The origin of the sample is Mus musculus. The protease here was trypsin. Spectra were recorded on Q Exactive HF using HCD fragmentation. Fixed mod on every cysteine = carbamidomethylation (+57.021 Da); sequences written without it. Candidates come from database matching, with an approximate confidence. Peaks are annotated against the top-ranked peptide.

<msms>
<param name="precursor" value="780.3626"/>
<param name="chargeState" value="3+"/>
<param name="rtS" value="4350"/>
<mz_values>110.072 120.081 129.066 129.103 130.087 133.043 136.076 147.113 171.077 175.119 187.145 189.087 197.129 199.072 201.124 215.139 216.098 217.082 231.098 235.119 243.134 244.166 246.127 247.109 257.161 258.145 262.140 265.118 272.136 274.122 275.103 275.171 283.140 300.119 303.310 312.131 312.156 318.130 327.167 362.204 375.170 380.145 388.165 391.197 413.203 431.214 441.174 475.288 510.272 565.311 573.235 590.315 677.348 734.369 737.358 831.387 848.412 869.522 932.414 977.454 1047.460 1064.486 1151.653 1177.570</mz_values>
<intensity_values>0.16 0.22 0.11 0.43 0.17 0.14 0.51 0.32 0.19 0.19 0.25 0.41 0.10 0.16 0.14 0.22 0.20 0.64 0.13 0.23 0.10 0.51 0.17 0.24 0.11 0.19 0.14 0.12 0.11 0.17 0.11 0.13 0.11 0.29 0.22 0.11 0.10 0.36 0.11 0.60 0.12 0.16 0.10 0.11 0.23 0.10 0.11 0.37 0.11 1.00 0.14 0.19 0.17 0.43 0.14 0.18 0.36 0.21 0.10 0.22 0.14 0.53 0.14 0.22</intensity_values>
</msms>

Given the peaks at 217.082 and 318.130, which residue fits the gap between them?
Gap 101.048: threonine (T), residue mass 101.048.

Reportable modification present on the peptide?
No, none.

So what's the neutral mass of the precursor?
The value is 2338.066 Da, the product of (m/z − 1.00728) and 3.

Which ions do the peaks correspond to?
| m/z | ion |
|---|---|
| 147.11 | y1 |
| 275.17 | y2 |
| 362.20 | y3 |
| 475.29 | y4 |
| 590.32 | y5 |
| 677.35 | y6 |
| 734.37 | y7 |
| 848.41 | y8 |
| 977.45 | y9 |
| 1064.49 | y10 |
| 1177.57 | y11 |
| 217.08 | b2 |
| 318.13 | b3 |
| 431.21 | b4 |
| 932.41 | b8 |
| 129.10 | y1-H2O |
| 130.09 | y1-NH3 |
| 257.16 | y2-H2O |
| 258.15 | y2-NH3 |
| 831.39 | y8-NH3 |
| 1047.46 | y10-NH3 |
| 199.07 | b2-H2O |
| 300.12 | b3-H2O |
| 413.20 | b4-H2O |
| 573.24 | b5-H2O |
| 189.09 | a2 |
| 187.15 | TL-CO internal |
| 197.13 | TL-H2O internal |
| 201.12 | IS internal |
| 215.14 | TL internal |
| 216.10 | NT internal |
| 231.10 | TE internal |
| 243.13 | EI internal |
| 246.13 | LC-CO internal |
| 274.12 | LC internal |
| 375.17 | TLC internal |
| 388.17 | CLN internal |
| 133.04 | immonium C(cam) |

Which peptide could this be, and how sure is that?
TDTLCLNNTEISENGSDLSQK
How sure: 99%
Next best: none close

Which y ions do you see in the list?
y1, y2, y3, y4, y5, y6, y7, y8, y9, y10 and y11.

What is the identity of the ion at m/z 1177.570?
The peak at m/z 1177.570 comes from y11, that is, the last 11 residues (ISENGSDLSQK), charge 1+.

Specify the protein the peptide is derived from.
Ankycorbin (Rai14, Q9EP71), residues 465 to 485.

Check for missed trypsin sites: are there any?
No.